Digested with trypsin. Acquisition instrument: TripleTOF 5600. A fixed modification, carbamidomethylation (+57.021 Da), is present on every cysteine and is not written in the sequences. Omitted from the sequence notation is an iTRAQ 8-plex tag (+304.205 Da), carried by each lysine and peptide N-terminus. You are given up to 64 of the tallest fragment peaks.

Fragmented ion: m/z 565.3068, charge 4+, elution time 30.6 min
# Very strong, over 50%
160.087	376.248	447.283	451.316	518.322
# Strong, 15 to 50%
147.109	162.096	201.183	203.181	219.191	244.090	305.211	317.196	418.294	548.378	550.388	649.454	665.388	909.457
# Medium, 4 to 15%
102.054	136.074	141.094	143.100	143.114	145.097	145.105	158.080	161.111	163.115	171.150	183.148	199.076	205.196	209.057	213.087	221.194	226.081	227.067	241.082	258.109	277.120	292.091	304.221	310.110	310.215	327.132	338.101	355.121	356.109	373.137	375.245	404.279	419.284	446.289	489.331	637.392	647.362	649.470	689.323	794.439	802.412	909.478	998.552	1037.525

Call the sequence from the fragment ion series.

The precursor sits at m/z 565.3068 with charge 4+, so the neutral mass is 2257.198 Da.

The y ions, taken from the C-terminus, build up from water plus a proton (19.018):
y1 451.316: +432.298 = K(+304.21)
y2 550.388: +99.072 = V
y3 649.454: +99.066 = V
End of the y ladder to MH+: 1608.75 = an unassigned stretch

For the b series, read from the N-terminus and start from a proton (1.007):
b1 376.248: +375.241 = A with the terminal +304.21
b2 447.283: +71.035 = A
b3 518.322: +71.039 = A
b4 665.388: +147.066 = F
b5 794.439: +129.051 = E
b6 909.457: +115.018 = D
b7 1037.525: +128.068 = Q

Between the cleavages of b 1037.525 and y 649.454, by the precursor mass: 572.23 = an unassigned stretch

Together the steps give AAAFEDQ(572.23 Da)VVK, with each open stretch written as its mass.

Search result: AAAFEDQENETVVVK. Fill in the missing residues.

Gap 572.23 -> ENETV (572.244)
Peptide mass: 2257.205 Da (calculated).

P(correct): 0.99
Marked peaks:
451.316,y1
550.388,y2
649.454,y3
376.248,b1
447.283,b2
518.322,b3
665.388,b4
794.439,b5
909.457,b6
1037.525,b7
419.284,a2
637.392,a4
244.090,int. DQ
258.109,int. QE
277.120,int. FE
102.054,imm. E
305.211,intact tag